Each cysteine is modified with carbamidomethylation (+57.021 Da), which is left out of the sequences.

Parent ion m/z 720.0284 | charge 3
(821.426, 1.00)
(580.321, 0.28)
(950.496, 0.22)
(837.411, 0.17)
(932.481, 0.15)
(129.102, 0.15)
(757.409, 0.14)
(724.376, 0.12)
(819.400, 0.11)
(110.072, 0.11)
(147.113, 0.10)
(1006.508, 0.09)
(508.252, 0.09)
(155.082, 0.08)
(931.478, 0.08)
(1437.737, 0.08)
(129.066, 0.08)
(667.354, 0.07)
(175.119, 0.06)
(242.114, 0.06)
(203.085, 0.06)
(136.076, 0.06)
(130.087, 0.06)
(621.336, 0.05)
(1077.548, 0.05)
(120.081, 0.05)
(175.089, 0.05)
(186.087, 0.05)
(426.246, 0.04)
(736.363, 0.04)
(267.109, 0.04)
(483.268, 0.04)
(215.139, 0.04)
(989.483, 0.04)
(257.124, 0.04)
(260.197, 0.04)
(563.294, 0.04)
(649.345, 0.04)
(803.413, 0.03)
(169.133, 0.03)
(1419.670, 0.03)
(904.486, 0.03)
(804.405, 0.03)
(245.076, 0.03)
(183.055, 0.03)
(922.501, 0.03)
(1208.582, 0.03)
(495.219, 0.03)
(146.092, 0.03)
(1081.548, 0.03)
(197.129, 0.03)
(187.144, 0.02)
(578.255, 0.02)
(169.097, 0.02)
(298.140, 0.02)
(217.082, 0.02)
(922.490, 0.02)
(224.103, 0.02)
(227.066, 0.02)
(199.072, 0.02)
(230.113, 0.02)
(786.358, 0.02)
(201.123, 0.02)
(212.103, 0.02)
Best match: LQHEIDTIMAGQPGSPGPGPR
P(correct): 99%
Other candidates: none
Modified residues: none
Calculated monoisotopic mass: 2157.0637 Da
Organism: Spodoptera frugiperda
Precursor neutral mass: 2157.063 Da
Order not shown by the fragments: L1-E4, G11-Q12, P18-P20
Fragment assignments: 175.119 [y1], 426.246 [y4], 483.268 [y5], 580.321 [y6], 667.354 [y7], 724.376 [y8], 821.426 [y9], 1006.508 [y11], 1077.548 [y12], 1208.582 [y13], 508.252 [b4], 621.336 [b5], 736.363 [b6], 837.411 [b7], 950.496 [b8], 563.294 [y6-NH3], 649.345 [y7-H2O], 803.413 [y9-H2O], 804.405 [y9-NH3], 931.478 [y10-H2O], 989.483 [y11-NH3], 819.400 [b7-H2O], 932.481 [b8-H2O], 922.501 [a8], 129.066 [internal-AG], 155.082 [internal-PG], 175.089 [internal-MA-CO], 186.087 [internal-GQ], 187.144 [internal-TI-CO], 197.129 [internal-TI-H2O], 199.072 [internal-DT-H2O], 203.085 [internal-MA], 212.103 [internal-GPG], 215.139 [internal-TI], 217.082 [internal-DT], 224.103 [internal-PGS-H2O], 242.114 [internal-PGS], 257.124 [internal-AGQ], 267.109 [internal-HE], 495.219 [internal-HEID], 110.072 [Imm-H]

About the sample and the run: The study covers Spodoptera frugiperda and Trichoplusia ni. Recorded for this sample: strain: Sf21; material: cells; extract: tryptic peptides, high pH reversed-phase prefractionated; method: MaxQuant Andromeda peak list, HCD FTMS. For digestion, trypsin was used. Fragment peaks have been charge-reduced to 1+ wherever their charge could be determined.